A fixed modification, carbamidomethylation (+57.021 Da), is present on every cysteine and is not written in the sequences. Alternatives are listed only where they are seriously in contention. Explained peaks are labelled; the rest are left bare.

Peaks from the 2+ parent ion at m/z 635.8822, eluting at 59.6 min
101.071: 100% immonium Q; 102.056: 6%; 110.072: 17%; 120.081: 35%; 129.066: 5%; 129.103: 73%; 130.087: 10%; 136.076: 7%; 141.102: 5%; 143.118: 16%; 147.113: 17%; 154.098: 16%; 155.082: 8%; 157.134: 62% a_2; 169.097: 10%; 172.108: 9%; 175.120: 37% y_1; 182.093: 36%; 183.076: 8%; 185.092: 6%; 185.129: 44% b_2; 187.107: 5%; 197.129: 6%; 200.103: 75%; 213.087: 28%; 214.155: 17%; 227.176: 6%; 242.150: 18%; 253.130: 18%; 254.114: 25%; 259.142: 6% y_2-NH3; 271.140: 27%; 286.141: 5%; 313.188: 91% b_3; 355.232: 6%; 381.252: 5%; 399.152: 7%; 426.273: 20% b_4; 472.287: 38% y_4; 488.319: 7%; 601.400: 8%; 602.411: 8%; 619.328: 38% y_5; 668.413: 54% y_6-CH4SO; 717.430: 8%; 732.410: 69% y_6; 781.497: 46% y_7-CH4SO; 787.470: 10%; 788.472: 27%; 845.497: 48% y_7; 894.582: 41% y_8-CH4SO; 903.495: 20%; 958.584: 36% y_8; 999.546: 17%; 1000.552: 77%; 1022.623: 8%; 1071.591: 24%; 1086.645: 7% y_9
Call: IAQLIIM(+15.99)PVTR
Assignment confidence: 99%
Mods: oxidation on M7; Elemental formula: C57H103N15O15S; Calculated monoisotopic mass: 1269.7479 Da; Precursor mass error: +1.5 ppm; Cleavages seen: 7 of 10; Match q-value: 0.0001; Protein match: dUTP diphosphatase (dut, A0ACD4BAU4); Position in protein: 109-119; Order not fixed by the main ion series: I1-A2, P8-T10
Apparently also in the isolation window: QAAPDADILSIR, charge 2, m/z 635.34; its peaks: b_2 200.10, b_3 271.14, y_4 488.32, y_7 787.47, y_9 999.55

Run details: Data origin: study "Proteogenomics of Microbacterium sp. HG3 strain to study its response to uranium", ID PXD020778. The biological material was derived from Microbacterium sp. The sample: strain: HG3. Digestion enzyme: trypsin. Mass spectrometer used: Q Exactive HF.